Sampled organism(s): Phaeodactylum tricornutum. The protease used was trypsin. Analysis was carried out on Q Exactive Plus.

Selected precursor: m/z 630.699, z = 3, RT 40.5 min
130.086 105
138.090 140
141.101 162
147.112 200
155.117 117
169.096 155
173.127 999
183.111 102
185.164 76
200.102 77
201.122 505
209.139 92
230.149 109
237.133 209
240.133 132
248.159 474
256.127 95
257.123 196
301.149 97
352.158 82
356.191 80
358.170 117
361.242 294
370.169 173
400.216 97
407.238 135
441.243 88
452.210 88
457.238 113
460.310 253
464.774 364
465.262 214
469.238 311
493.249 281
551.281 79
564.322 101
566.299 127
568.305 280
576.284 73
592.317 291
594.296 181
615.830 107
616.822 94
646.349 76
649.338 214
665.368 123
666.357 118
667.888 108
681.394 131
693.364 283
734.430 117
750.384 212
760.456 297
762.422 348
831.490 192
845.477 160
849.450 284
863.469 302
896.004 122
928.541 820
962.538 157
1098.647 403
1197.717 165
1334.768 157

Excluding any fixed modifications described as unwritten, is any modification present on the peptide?
Negative.

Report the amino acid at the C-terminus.
Lysine, i.e. K.

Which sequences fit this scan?
VTGAQVHVGIPASNVVITK
Conf.: near certain, 99%
Other possibilities: none

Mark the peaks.
ion	m/z
y1	147.112
y2	248.159
y3	361.242
y4	460.310
y7	760.456
y8	831.490
y9	928.541
y9^2	464.774
y11	1098.647
y12	1197.717
y13	1334.768
y13^2	667.888
y17^2	845.477
y18^2	896.004
b2	201.122
b5	457.238
b7	693.364
b9	849.450
b10	962.538
b14^2	666.357
y1-NH3	130.086
b2-H2O	183.111
b3-H2O	240.133
a2	173.127
a3	230.149
a7	665.368
int. PA-CO	141.101
int. PA	169.096
int. AQ	200.102
int. VH-CO	209.139
int. VH	237.133
int. PAS	256.127
int. GAQ	257.123
int. SNV	301.149
int. GAQV	356.191
int. TGAQ	358.170
int. PASN	370.169
int. SNVV	400.216
int. HVGI	407.238
int. PASNV	469.238
int. PASNVV	568.305